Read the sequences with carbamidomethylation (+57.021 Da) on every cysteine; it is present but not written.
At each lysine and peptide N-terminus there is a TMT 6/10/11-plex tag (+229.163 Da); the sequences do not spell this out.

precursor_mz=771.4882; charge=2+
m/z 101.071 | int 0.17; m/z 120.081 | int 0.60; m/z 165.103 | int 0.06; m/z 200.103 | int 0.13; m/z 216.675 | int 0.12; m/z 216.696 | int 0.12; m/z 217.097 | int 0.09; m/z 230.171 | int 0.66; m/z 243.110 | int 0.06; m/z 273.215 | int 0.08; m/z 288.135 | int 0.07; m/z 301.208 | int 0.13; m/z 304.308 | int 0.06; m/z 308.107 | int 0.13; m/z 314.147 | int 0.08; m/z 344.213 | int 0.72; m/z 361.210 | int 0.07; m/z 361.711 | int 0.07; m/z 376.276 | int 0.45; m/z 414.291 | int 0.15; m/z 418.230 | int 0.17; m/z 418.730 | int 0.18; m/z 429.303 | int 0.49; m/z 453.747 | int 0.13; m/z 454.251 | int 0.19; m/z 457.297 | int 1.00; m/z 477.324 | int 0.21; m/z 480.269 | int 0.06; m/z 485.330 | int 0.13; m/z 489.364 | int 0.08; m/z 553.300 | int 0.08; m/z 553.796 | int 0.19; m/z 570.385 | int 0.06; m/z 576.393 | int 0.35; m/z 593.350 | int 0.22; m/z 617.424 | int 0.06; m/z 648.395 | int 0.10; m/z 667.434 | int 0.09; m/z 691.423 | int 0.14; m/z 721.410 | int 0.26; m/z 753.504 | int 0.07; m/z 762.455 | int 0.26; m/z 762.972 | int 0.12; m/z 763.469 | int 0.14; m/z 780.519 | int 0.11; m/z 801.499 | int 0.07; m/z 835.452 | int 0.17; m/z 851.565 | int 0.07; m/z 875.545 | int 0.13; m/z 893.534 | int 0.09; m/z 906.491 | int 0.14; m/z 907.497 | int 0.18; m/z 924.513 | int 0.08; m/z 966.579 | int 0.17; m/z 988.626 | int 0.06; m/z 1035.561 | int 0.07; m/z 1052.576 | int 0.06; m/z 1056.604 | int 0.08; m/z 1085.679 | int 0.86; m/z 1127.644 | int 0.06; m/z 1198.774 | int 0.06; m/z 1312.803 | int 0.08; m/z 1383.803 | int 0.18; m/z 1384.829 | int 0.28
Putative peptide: NIPLLADVTK - near certain, 99%
Calculated mass: 1540.9594 Da; Backbone bonds with an ion: 9 of 9; Observed mass: 1540.962 Da; Order not fixed by the main ion series: none
Assignments:
ion	m/z
intact tag	230.171
b1	344.213
y1	376.276
a2	429.303
b2	457.297
y2	477.324
y3	576.393
b4	667.434
y4	691.423
y5	762.455
precursor-NH3^2+	762.972
precursor-NH3^2+ isotope	763.469
b5	780.519
b6	851.565
y6	875.545
b7	966.579
y7	988.626
y8	1085.679
y9	1198.774

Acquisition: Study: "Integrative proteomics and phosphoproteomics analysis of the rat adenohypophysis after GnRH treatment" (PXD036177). The sample comes from Rattus norvegicus. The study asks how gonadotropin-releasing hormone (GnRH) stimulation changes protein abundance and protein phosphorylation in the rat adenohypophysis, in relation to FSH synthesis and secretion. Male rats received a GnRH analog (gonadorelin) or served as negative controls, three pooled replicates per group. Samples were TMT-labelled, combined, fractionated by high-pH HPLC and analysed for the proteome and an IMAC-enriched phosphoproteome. Sample details: material: adenohypophysis; multiplexed conditions: negative control and GnRH (gonadorelin) treated. Enzymatic digestion was performed using trypsin. Instrument: Q Exactive HF (fragmentation by HCD).